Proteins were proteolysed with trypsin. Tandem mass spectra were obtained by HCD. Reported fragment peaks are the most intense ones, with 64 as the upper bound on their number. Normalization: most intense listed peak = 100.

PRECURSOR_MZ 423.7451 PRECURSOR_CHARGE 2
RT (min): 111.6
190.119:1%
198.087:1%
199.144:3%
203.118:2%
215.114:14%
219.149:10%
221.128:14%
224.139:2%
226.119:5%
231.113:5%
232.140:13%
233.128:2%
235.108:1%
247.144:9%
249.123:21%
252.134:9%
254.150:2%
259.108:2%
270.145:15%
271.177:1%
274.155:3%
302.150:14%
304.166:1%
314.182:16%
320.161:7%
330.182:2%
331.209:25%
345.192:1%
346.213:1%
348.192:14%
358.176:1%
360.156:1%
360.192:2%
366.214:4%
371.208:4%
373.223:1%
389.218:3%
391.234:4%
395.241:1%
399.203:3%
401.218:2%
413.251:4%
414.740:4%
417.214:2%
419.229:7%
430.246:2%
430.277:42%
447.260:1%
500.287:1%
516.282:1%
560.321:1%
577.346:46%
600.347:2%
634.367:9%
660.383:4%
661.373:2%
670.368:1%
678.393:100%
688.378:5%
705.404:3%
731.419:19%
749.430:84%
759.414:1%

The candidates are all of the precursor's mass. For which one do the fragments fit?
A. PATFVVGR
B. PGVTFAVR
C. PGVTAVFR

Option: A; peptide: PATFVVGR. Matched ions (b and y): 9 for A, 2 for B and 2 for C.

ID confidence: confident
Peak labels:
* 199.144 = int VV
* 215.114 = y2-NH3+
* 219.149 = int FV-CO
* 221.128 = int TF-CO
* 231.113 = int TF-H2O
* 232.140 = y2+
* 247.144 = int FV
* 249.123 = int TF
* 252.134 = b3-H2O+
* 270.145 = b3+
* 302.150 = int ATF-H2O
* 314.182 = y3-NH3+
* 320.161 = int ATF
* 330.182 = int TFV-H2O
* 331.209 = y3+
* 346.213 = int FVV
* 348.192 = int TFV
* 366.214 = y7-H2O++
* 389.218 = a4+
* 399.203 = b4-H2O+
* 413.251 = y4-NH3+
* 414.740 = precursor-H2O++
* 417.214 = b4+
* 419.229 = int ATFV
* 430.277 = y4+
* 447.260 = int TFVV
* 516.282 = b5+
* 560.321 = y5-NH3+
* 577.346 = y5+
* 660.383 = y6-H2O+
* 661.373 = y6-NH3+
* 678.393 = y6+
* 731.419 = y7-H2O+
* 749.430 = y7+